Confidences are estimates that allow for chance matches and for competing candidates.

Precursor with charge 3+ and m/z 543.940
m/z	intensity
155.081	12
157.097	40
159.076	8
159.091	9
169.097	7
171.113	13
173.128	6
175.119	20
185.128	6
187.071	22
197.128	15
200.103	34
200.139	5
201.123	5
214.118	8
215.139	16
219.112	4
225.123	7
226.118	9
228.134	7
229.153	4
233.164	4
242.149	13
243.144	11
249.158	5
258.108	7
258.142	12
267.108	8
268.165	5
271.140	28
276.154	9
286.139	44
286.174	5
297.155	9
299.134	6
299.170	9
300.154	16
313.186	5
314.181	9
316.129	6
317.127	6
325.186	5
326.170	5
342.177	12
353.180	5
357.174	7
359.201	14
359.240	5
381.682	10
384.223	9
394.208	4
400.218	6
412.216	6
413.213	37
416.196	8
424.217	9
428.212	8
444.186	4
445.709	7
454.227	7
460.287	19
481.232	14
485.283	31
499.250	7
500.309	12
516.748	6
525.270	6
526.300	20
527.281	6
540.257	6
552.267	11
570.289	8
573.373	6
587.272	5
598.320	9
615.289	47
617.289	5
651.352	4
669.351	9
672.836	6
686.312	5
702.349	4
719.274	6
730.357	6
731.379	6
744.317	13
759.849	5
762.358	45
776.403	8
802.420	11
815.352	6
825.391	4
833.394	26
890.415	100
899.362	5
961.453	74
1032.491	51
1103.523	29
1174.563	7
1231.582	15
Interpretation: VGELGAAAAGAFAMHEK (almost certain, 99%)
Share of listed intensity explained: 60%; Cleavages seen: 13 of 16; Stretches of unproven order: V1-G2, A13-M14, E16-K17
What each peak is:
890.415 y(8)
961.453 y(9)
1032.491 y(10)
615.289 y(5)
762.358 y(6)
286.139 b(3)
157.097 b(2)
413.213 y(3)
200.103 internal GAA
1103.523 y(11)
271.140 internal GAAA
833.394 y(7)
187.071 internal GE
300.154 internal GEL
1231.582 y(13)
481.232 y(9)^2
242.149 internal LGA
171.113 internal LG
258.142 a(3)
552.267 y(11)^2
381.682 y(6)^2
276.154 y(2)
598.320 b(7)
669.351 b(8)
267.108 internal HE
159.076 internal GE-28
214.118 internal AAA
445.709 y(8)^2
1174.563 y(12)
357.174 internal GELG
672.836 y(14)^2
516.748 y(10)^2
527.281 b(6)
313.186 internal LGAA
219.112 internal AF

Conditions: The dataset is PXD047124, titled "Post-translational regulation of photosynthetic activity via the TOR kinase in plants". The origin of the sample is Nicotiana benthamiana. Proteins were digested with trypsin. The spectra come from Q Exactive, and fragmentation was by HCD.